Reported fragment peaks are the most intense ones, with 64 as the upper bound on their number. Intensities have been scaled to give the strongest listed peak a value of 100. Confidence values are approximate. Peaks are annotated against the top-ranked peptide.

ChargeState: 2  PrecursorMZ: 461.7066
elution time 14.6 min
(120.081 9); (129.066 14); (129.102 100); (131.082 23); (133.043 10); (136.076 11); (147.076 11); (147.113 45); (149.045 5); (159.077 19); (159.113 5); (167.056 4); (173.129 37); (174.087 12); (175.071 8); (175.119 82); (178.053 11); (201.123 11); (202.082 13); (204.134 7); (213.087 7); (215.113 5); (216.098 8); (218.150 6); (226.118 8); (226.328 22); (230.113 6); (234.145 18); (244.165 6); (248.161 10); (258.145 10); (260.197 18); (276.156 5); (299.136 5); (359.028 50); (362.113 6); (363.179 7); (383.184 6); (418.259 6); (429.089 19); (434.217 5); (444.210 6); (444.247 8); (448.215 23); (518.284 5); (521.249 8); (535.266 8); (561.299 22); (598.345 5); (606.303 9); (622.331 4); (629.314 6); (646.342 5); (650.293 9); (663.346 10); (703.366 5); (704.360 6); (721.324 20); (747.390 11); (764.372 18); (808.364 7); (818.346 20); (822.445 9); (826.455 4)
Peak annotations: 175.119: y1; 363.179: y3; 434.217: y4; 521.249: y5; 650.293: y6; 721.324: y7; 808.364: y8; 202.082: b2; 174.087: a2
Assignment: NSAESAGMR
Reliability: 0.98
Explained intensity: 18%
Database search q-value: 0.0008
Source protein: Xaa-Pro aminopeptidase 1 (Xpnpep1, O54975)
Taxon: Rattus norvegicus
Neutral mass: 921.399 Da
Order not shown by the fragments: G7-M8

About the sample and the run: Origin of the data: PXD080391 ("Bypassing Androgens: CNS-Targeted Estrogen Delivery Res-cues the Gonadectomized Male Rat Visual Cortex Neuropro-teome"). This sample is of Rattus norvegicus origin. Sample conditions: strain: Brown Norway; material: visual cortex. Digestion: trypsin. Spectra from Orbitrap Exploris 480.